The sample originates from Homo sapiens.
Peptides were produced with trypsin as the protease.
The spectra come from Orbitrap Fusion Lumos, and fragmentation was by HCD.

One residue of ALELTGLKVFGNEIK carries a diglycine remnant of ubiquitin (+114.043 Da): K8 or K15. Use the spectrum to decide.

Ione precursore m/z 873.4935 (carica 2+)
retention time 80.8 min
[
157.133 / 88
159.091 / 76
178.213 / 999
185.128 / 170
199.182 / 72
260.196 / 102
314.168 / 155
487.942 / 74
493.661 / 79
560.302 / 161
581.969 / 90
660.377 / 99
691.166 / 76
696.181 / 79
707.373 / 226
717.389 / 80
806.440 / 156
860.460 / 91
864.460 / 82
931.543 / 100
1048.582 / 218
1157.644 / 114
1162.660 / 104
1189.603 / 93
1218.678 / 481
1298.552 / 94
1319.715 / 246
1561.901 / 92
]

The observation of y5 at 560.302, y6 at 707.373 and y7 at 806.440 is consistent with K8 and inconsistent with K15. K8 is the site: ALELTGLK(gg)VFGNEIK.

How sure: almost certain, 99%
Peak identities:
* 1218.678 = y10
* 1319.715 = y11
* 707.373 = y6
* 1048.582 = y8
* 185.128 = b2
* 560.302 = y5
* 806.440 = y7
* 314.168 = b3
* 260.196 = y2
* 660.377 = y11 2+
* 157.133 = a2